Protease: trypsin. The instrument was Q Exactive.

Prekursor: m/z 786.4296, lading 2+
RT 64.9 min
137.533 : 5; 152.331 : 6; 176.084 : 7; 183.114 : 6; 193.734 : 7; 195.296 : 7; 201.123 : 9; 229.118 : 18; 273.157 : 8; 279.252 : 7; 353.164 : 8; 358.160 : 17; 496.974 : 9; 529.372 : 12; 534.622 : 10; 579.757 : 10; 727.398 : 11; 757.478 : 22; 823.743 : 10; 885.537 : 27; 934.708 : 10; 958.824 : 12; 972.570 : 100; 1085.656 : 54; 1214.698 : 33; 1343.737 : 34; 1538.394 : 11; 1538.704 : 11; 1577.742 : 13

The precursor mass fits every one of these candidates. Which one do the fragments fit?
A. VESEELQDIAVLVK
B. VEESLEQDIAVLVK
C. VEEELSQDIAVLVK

The answer is C.

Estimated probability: 99%
Identified fragments: y5 (529.372), y7 +DI (757.478), y8 +Q (885.537), y9 +S (972.570), y10 +L (1085.656), y11 +E (1214.698), y12 +E (1343.737), b2 +VE (229.118), b3 +E (358.160), a2 (201.123)